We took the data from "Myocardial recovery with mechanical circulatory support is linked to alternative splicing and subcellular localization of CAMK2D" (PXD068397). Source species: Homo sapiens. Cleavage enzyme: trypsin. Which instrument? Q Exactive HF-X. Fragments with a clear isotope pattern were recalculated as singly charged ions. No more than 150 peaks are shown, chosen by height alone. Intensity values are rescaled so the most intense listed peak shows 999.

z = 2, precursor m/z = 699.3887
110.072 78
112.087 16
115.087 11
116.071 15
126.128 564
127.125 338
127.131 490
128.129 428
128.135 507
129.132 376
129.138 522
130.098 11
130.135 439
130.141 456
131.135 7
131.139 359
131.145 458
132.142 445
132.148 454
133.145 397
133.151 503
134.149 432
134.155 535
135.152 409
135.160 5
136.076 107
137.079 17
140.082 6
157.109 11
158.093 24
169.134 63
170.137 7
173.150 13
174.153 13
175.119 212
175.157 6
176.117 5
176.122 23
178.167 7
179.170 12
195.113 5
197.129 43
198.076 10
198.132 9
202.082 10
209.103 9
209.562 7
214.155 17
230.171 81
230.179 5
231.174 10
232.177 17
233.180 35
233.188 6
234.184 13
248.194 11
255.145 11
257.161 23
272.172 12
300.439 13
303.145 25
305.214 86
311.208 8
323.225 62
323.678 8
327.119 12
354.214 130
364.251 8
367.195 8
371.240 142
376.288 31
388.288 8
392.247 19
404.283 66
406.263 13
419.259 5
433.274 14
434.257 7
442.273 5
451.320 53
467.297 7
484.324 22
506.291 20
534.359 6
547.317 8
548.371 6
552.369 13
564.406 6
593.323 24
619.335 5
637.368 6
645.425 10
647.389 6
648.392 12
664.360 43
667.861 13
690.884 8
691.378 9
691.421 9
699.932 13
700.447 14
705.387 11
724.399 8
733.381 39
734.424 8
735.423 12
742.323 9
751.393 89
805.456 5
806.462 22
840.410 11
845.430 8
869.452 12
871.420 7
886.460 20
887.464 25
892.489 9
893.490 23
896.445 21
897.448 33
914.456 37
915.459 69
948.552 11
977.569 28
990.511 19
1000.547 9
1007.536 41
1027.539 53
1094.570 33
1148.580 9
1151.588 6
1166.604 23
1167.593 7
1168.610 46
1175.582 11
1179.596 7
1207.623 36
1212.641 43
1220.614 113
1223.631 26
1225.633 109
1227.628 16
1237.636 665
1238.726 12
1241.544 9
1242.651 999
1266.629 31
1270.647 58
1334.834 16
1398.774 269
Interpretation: (+304.21)-SNSASYIPVR
Conf.: very strong
PTMs: a TMTpro tag on the N-terminus; Error: -0.5 ppm; Explained intensity: 70%; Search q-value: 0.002; Protein match: Muscular LMNA-interacting protein (MLIP, Q5VWP3); Residues: 358-367; Neutral mass: 1396.763 Da; Order not shown by the fragments: P8-V9
Labelled peaks: R-17 immonium = 112.087 | tag reporter = 126.128 | tag reporter = 127.125 | tag reporter = 127.131 | tag reporter = 128.129 | tag reporter = 128.135 | tag reporter = 129.132 | tag reporter = 129.138 | tag reporter = 130.135 | tag reporter = 130.141 | tag reporter = 131.135 | tag reporter = 131.139 | tag reporter = 131.145 | tag reporter = 132.142 | tag reporter = 132.148 | tag reporter = 133.145 | tag reporter = 133.151 | tag reporter = 134.149 | tag reporter = 134.155 | tag reporter = 135.152 | tag reporter = 135.160 | Y immonium = 136.076 | Y immonium+i = 137.079 | y1-18 = 157.109 | y1-17 = 158.093 | y1 = 175.119 | y1+i = 176.122 | y2-17 = 257.161 | tag ion = 305.214 | y3-17 = 354.214 | a1 = 364.251 | y3 = 371.240 | b1 = 392.247 | y4-17 = 467.297 | y4 = 484.324 | b2 = 506.291 | b3 = 593.323 | y5 = 647.389 | b4 = 664.360 | p-17^2 = 690.884 | b5-18 = 733.381 | y6 = 734.424 | b5 = 751.393 | y7 = 805.456 | a6 = 886.460 | y8 = 892.489 | b6-18 = 896.445 | b6 = 914.456 | b7 = 1027.539